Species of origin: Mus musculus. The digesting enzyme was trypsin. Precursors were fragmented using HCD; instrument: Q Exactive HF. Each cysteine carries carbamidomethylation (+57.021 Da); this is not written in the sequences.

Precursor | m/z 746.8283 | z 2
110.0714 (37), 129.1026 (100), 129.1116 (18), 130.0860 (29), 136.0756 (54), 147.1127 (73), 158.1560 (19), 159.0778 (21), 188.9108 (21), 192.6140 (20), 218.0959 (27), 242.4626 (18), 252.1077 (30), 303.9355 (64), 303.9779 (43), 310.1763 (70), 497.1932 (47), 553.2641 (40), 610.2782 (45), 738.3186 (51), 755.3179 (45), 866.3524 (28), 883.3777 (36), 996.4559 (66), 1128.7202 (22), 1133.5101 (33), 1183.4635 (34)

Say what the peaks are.
immonium H at 110.0714, y1-H2O at 129.1026, y1-NH3 at 130.0860, immonium Y at 136.0756, y1 at 147.1127, a2 at 218.0959, int. NH at 252.1077, y2 at 310.1763, b4 at 497.1932, y4 at 553.2641, b5 at 610.2782, precursor-NH3(2+) at 738.3186, y6 at 755.3179, y7-NH3 at 866.3524, y7 at 883.3777, y8 at 996.4559, y9 at 1133.5101, b10 at 1183.4635

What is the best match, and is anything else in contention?
NMNHIQSDNEYK
ID confidence: very high
Next best: none in contention

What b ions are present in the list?
b4, b5 and b10.

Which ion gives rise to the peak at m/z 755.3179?
m/z 755.3179, ion y6, the last 6 residues (SDNEYK), charge 1+.